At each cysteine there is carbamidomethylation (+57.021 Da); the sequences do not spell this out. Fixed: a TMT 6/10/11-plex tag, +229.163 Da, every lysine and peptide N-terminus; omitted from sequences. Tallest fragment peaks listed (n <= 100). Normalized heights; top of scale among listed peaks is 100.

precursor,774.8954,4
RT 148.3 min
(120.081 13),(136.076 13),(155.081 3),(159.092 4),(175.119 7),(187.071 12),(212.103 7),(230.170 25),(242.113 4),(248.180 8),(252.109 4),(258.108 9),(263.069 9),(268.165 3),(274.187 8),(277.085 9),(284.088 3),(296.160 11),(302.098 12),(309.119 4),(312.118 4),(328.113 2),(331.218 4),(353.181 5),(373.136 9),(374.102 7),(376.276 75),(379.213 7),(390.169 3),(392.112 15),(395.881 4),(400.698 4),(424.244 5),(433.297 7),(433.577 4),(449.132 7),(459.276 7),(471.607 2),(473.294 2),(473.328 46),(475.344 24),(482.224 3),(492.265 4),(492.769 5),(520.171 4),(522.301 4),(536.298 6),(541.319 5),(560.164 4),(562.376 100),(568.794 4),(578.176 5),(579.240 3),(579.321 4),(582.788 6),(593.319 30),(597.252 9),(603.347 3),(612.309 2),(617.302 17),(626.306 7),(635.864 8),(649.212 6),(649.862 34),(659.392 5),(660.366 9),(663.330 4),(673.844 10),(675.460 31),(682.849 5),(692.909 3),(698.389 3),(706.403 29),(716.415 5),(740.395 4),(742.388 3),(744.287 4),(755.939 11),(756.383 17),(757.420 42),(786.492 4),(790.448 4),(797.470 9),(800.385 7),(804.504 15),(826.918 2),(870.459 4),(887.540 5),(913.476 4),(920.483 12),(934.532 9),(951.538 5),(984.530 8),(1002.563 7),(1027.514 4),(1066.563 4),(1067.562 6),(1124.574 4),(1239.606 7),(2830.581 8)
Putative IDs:
  FN(deam)GGGHINHSIFWTNLSPNGGGEPK - almost certain
Formula: C134[13C]8H208N36[15N]2O40
Mass error: -3.0 ppm
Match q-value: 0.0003
Protein match: Superoxide dismutase [Mn], mitochondrial (SOD2, P04179)
Species: Homo sapiens
Order not fixed by the main ion series: F1-N2, W13-S17, P18-G20, G22-E23
Interpreted peaks: 120.081 immonium F | 159.092 immonium W | 230.170 tag ion | 252.109 int(GGH) | 376.276 y1 | 400.698 b6 2+ | 473.328 y2 | 492.265 b2 | 492.769 y8 2+ | 582.788 b9 2+ | 617.302 b10-H2O 2+ | 626.306 b10 2+ | 659.392 y4 | 663.330 b5 | 673.844 b11-H2O 2+ | 682.849 b11 2+ | 716.415 y5 | 756.383 b12 2+ | 800.385 b6 | 870.459 y7-NH3 | 913.476 b7 | 984.530 y8 | 1027.514 b8

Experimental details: Organism: Homo sapiens. Experimental condition: material: lung tissue; clinical group: never-smoker lung adenocarcinoma without EGFR or ALK alteration; extract: tryptic peptides, high-pH reversed-phase fraction, global proteome; fraction: 9. Proteolytic enzyme: trypsin. Peptides were fragmented with HCD and the spectra were recorded on Q Exactive.